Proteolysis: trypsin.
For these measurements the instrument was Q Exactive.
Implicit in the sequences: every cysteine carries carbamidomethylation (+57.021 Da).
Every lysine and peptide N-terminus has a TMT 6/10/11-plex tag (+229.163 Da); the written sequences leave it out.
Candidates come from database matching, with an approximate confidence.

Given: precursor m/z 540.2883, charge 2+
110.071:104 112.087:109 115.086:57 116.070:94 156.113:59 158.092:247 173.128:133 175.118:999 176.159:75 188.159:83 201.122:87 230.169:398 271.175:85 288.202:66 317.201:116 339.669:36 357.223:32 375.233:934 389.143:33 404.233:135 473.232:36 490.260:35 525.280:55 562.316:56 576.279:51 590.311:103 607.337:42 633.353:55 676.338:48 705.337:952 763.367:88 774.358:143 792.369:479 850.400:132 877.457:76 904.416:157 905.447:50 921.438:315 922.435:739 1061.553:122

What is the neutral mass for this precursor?
In daltons, 1078.562, from (m/z − 1.00728) × 2.

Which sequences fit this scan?
SSWDSLR
Estimated confidence: confident

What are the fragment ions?
175.12 y1; 705.34 b4; 375.23 y3; 792.37 b5; 230.17 tag ion; 158.09 y1-NH3; 774.36 b5-H2O; 404.23 b2; 173.13 internal SL-CO; 317.20 b1; 112.09 immonium R-NH3; 590.31 b3; 763.37 y6; 201.12 internal SL; 271.18 y2-NH3; 877.46 a6; 288.20 y2; 562.32 a3; 905.45 b6; 676.34 y5; 473.23 y4-NH3; 490.26 y4; 389.14 internal SWD; 357.22 y3-H2O

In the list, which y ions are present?
y1, y2, y3, y4, y5 and y6.

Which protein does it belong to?
Uncharacterized protein (NEMVEDRAFT_v1g246345, A7SNC2), residues 72 to 78.